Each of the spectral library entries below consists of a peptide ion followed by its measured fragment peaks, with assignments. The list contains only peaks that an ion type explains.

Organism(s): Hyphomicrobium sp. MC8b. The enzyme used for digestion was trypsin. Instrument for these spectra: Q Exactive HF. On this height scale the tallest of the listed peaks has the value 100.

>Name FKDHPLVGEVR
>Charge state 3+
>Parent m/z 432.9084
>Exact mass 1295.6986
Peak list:
	m/z 110.072 (I 65) Imm-H
	m/z 112.087 (I 4) Imm-R-NH3
	m/z 120.081 (I 100) Imm-F
	m/z 158.093 (I 11) y1-NH3
	m/z 175.119 (I 56) y1
	m/z 183.150 (I 38) internal PL-CO
	m/z 187.071 (I 3) internal GE
	m/z 211.144 (I 17) internal PL
	m/z 225.099 (I 14) internal DH-CO
	m/z 235.120 (I 7) internal HP
	m/z 253.093 (I 32) internal DH
	m/z 257.161 (I 8) y2-NH3
	m/z 274.187 (I 44) y2
	m/z 286.140 (I 9) internal VGE
	m/z 381.188 (I 7) internal KDH
	m/z 460.253 (I 29) y4
	m/z 500.262 (I 11) a4
	m/z 528.256 (I 16) b4
	m/z 559.321 (I 41) y5
	m/z 672.403 (I 21) y6
	m/z 769.460 (I 39) y7
Estimated confidence: 0.98

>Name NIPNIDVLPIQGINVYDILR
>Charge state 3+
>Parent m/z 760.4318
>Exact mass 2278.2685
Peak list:
	m/z 158.092 (I 5) y1-NH3
	m/z 175.119 (I 42) y1
	m/z 183.149 (I 42) internal IP-CO
	m/z 184.108 (I 4) internal PN-CO
	m/z 185.166 (I 8) internal VL-CO
	m/z 186.087 (I 6) internal QG
	m/z 186.124 (I 6) internal NV-CO
	m/z 187.108 (I 3) internal DV-CO
	m/z 200.139 (I 100) a2
	m/z 211.144 (I 23) internal IP
	m/z 212.103 (I 67) internal PN
	m/z 213.159 (I 3) internal VL
	m/z 214.117 (I 3) internal NV
	m/z 215.103 (I 4) internal DV
	m/z 227.176 (I 3) internal IL
	m/z 228.134 (I 21) b2
	m/z 271.176 (I 5) y2-NH3
	m/z 285.156 (I 8) internal GIN
	m/z 288.203 (I 12) y2
	m/z 297.193 (I 6) a3
	m/z 299.173 (I 4) internal IQG
	m/z 325.188 (I 41) b3
	m/z 327.203 (I 5) internal INV
	m/z 328.186 (I 4) internal IDV
	m/z 339.205 (I 25) internal PIQ
	m/z 343.162 (I 5) internal NID
	m/z 396.224 (I 14) internal PIQG
	m/z 401.287 (I 52) y3
	m/z 422.203 (I 10) b4-NH3
	m/z 440.214 (I 70) internal PNID
	m/z 509.306 (I 4) internal PIQGI
	m/z 516.311 (I 19) y4
	m/z 539.282 (I 39) internal PNIDV
	m/z 586.820 (I 4) y10-H2O++
	m/z 652.368 (I 40) y11++
	m/z 679.379 (I 54) y5
	m/z 766.413 (I 12) b7
	m/z 778.449 (I 20) y6
	m/z 875.471 (I 14) y7-NH3
	m/z 879.498 (I 9) b8
	m/z 892.489 (I 71) y7
	m/z 1005.571 (I 15) y8
	m/z 1062.596 (I 85) y9
	m/z 1172.647 (I 5) y10-H2O
	m/z 1173.629 (I 26) y10-NH3
	m/z 1190.653 (I 34) y10
	m/z 1303.731 (I 11) y11
	m/z 1383.762 (I 9) y12-NH3
	m/z 1400.791 (I 61) y12
	m/z 1513.868 (I 9) y13
Estimated confidence: 0.99

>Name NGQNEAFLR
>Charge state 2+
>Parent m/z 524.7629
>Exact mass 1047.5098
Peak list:
	m/z 84.045 (I 38) Imm-E-H2O
	m/z 86.097 (I 50) Imm-L/I
	m/z 87.056 (I 36) a1
	m/z 101.071 (I 47) Imm-Q
	m/z 102.055 (I 6) Imm-E
	m/z 112.087 (I 6) Imm-R-NH3
	m/z 120.081 (I 17) Imm-F
	m/z 144.077 (I 27) a2
	m/z 155.045 (I 8) b2-NH3
	m/z 158.092 (I 6) y1-NH3
	m/z 172.071 (I 59) b2
	m/z 175.119 (I 100) y1
	m/z 186.087 (I 17) internal GQ
	m/z 216.100 (I 4) internal NE-CO
	m/z 219.111 (I 5) internal AF
	m/z 226.081 (I 14) internal NE-H2O
	m/z 244.092 (I 19) internal NE
	m/z 271.176 (I 22) y2-NH3
	m/z 283.104 (I 28) b3-NH3
	m/z 288.203 (I 46) y2
	m/z 300.130 (I 8) b3
	m/z 315.129 (I 14) internal NEA
	m/z 418.243 (I 17) y3-NH3
	m/z 430.221 (I 6) y7-H2O++
	m/z 435.272 (I 67) y3
	m/z 462.202 (I 5) internal NEAF
	m/z 506.308 (I 92) y4
	m/z 617.337 (I 8) y5-H2O
	m/z 635.351 (I 46) y5
	m/z 732.366 (I 21) y6-NH3
	m/z 749.396 (I 91) y6
	m/z 860.426 (I 15) y7-NH3
	m/z 877.450 (I 13) y7
	m/z 934.480 (I 6) y8
Estimated confidence: 0.99